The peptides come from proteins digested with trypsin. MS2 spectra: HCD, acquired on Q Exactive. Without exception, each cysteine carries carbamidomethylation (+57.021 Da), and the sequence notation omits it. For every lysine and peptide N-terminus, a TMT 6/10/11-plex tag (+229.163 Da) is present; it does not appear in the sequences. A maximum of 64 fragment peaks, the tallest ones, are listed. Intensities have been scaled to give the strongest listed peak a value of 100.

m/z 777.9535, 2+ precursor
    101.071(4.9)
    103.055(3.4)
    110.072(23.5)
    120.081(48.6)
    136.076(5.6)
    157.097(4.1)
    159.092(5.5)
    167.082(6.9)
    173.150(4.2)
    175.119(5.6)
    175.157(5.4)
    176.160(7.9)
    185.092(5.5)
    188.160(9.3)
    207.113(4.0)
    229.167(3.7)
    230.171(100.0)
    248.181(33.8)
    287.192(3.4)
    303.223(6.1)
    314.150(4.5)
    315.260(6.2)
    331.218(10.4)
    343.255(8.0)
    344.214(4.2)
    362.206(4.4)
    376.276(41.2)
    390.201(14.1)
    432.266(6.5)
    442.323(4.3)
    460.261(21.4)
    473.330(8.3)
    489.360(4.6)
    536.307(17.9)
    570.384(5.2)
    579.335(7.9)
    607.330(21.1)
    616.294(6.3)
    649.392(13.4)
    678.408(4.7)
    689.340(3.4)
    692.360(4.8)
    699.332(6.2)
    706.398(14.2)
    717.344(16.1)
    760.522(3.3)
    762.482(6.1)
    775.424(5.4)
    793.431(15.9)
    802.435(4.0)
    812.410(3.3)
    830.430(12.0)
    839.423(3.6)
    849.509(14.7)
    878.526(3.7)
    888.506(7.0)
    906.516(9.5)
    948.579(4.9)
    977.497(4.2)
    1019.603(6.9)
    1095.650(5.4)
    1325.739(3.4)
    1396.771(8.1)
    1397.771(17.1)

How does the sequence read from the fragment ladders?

Neutral mass 1553.892 Da (precursor m/z 777.9535, 2+).

With water plus a proton (19.018) as the starting point, the y ladder from the C-terminus reads:
y1 376.276: +357.258 = K(+229.16)
y2 536.307: +160.031 = C(+57.02)
y3 649.392: +113.085 = L/I
y4 762.482: +113.090 = L/I
y5 849.509: +87.027 = S
y6 948.579: +99.070 = V
y7 1095.650: +147.071 = F
Taking the last y ion from MH+ leaves 459.25 = maybe E + T, after taking off the terminal +229.16; order not shown

b series (read from the N-terminus; start 1.007, a proton):
b1 331.218: +330.211 = T with the terminal +229.16
b2 460.261: +129.043 = E
b3 607.330: +147.069 = F
b4 706.398: +99.068 = V
b5 793.431: +87.033 = S
b6 906.516: +113.085 = L/I
b7 1019.603: +113.087 = L/I
From: last b ion; to: whole peptide (MH+ - H2O); difference: 517.29 = maybe C(+57.02) + K(+229.16); order not shown

Peptide matched to the spectrum: TEFVSLLCK, computed mass 1553.889 Da. These steps cannot tell L from I.

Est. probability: 99%
Peak labels:
120.081,Imm-F
230.171,cleaved tag
303.223,a1+
331.218,b1+
376.276,y1+
432.266,a2+
460.261,b2+
536.307,y2+
579.335,a3+
607.330,b3+
649.392,y3+
678.408,a4+
706.398,b4+
762.482,y4+
775.424,b5-H2O+
793.431,b5+
849.509,y5+
878.526,a6+
888.506,b6-H2O+
906.516,b6+
948.579,y6+
1019.603,b7+
1095.650,y7+